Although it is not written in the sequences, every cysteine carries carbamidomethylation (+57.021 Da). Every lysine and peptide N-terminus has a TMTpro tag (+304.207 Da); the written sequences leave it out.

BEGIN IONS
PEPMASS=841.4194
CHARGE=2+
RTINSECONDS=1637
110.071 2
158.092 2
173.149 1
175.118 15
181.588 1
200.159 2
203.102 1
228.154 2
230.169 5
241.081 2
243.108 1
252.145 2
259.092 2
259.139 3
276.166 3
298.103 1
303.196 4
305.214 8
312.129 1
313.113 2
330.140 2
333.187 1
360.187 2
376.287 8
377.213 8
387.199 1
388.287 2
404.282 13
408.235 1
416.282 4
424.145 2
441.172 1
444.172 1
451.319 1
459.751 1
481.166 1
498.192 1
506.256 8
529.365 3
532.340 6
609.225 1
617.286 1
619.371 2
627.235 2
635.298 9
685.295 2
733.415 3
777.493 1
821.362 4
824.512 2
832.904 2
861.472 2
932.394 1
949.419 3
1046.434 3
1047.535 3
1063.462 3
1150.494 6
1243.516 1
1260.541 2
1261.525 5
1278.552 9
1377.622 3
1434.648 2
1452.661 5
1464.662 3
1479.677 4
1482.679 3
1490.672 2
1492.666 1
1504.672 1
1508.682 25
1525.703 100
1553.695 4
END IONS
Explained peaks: 175.118 -> y1 +R, 276.166 -> y2 +T, 377.213 -> y3 +T, 506.256 -> y4 +E, 635.298 -> y5 +E, 821.362 -> y7 +GE, 949.419 -> y8 +Q, 1063.462 -> y9 +N, 1150.494 -> y10 +S, 1278.552 -> y11 +Q, 404.282 -> b1 +V, 532.340 -> b2 +Q, 619.371 -> b3 +S, 733.415 -> b4 +N, 861.472 -> b5 +Q, 1047.535 -> b7 +GE, 158.092 -> y1-NH3, 259.139 -> y2-NH3, 360.187 -> y3-NH3, 617.286 -> y5-H2O, 932.394 -> y8-NH3, 1046.434 -> y9-NH3, 1260.541 -> y11-H2O, 1261.525 -> y11-NH3, 376.287 -> a1, 832.904 -> p-NH3²⁺, 312.129 -> QSN-H2O internal, 330.140 -> QSN internal, 444.172 -> QGEE internal, 305.214 -> tag ion
Candidate peptides: {"VQSNQGEEETTR": "99%"}
Elemental formula: C61[13C]7H113N19[15N]2O28
Share of listed intensity explained: 39%
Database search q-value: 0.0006
Taxon: Mus musculus
Observed mass: 1680.824 Da
Residues whose order the peaks leave open: G6-E7

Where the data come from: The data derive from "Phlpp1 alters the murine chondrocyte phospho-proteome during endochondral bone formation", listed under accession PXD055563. The sample is from Mus musculus. Conditions of this sample: material: chondrocytes; extract: total protein (unenriched); fraction: 11. Proteolysis: trypsin. The spectra were recorded on Orbitrap Fusion Lumos.